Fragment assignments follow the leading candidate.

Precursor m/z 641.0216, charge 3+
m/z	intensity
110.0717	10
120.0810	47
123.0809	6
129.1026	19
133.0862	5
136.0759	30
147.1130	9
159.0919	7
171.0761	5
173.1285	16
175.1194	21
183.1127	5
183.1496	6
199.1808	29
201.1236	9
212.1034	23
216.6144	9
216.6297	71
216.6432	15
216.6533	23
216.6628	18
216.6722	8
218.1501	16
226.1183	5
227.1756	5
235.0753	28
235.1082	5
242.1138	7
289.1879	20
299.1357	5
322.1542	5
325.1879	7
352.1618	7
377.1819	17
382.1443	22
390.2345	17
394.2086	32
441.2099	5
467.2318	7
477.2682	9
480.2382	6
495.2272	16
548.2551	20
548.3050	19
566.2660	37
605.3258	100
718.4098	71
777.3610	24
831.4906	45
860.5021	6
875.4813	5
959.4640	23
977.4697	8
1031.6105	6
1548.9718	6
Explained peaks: 147.1130 y1 +K; 218.1501 y2 +A; 289.1879 y3 +A; 390.2345 y4 +T; 477.2682 y5 +S; 548.3050 y6 +A; 605.3258 y7 +G; 718.4098 y8 +I; 831.4906 y9 +I; 1031.6105 y11 +SI; 235.0753 b2 +M[+15.9949]S; 382.1443 b3 +F; 495.2272 b4 +I; 566.2660 b5 +A; 777.3610 b7 +PN; 977.4697 b9 +LS; 129.1026 y1-H2O; 201.1236 y2-NH3; 171.0761 b2-CH4SO; 548.2551 b5-H2O; 959.4640 b9-H2O; 467.2318 a4; 199.1808 internal-II-CO; 212.1034 internal-PN; 227.1756 internal-II; 235.1082 internal-SF; 325.1879 internal-PNL; 120.0810 Imm-F
ID: M[+15.9949]SFIAPNLSIIIGASTAAK - very high, 99%
PTMs: oxidation on M1; Calculated mass: 1920.0390 Da; Matched intensity: 64%; Backbone bonds with an ion: 16 of 18; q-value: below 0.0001; Precursor neutral mass: 1920.043 Da; Order not shown by the fragments: M1-S2, P6-N7

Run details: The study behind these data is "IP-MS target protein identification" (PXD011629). The sample: material: SDS-PAGE gel band of immunoprecipitate; treatment: immunoprecipitation with monoclonal antibody; extract: antibody pull-down, in-gel digest. The digesting enzyme was trypsin. Precursor fragmentation: HCD.